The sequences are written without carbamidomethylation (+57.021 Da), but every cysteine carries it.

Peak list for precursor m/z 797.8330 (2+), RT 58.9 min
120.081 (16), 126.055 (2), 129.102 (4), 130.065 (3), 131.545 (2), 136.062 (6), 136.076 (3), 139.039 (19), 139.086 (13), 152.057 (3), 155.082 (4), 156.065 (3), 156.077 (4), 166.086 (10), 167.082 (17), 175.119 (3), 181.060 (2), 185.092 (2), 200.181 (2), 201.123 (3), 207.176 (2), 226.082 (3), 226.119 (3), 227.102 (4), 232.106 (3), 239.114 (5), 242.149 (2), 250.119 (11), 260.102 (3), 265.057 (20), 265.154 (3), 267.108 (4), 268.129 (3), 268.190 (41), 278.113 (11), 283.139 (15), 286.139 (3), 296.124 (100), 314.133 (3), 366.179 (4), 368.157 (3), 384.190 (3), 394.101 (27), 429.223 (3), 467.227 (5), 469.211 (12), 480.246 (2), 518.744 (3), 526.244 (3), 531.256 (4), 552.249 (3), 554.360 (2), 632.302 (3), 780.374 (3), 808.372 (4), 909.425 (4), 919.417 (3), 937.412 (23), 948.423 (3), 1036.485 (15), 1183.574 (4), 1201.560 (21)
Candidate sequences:
1. S(ph)PEPGQTWTHEVF (prob. 99%)
Precursor error: +0.9 ppm; Intensity explained: 53%; Backbone bonds with an ion: 7 of 12; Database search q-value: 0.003; From protein: AHNAK nucleoprotein (Ahnak, E9Q616); Protein positions: 94-106; Protein's organism: Mus musculus
Peak labels:
166.086	y1
265.154	y2
531.256	y4
632.302	y5
919.417	y7
1201.560	y10
265.057	b2
394.101	b3
167.082	b2-H3PO4
296.124	b3-H3PO4
552.249	b10-H3PO4^2
155.082	PG internal
227.102	PE internal
239.114	TH internal
267.108	HE internal
283.139	PGQ internal
366.179	HEV internal
368.157	THE internal
384.190	PGQT internal
467.227	THEV internal
120.081	immonium F

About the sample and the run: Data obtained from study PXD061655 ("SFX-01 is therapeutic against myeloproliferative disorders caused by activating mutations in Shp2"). Source organism: Mus musculus. The proteins underwent trypsin digestion. Run on Q Exactive.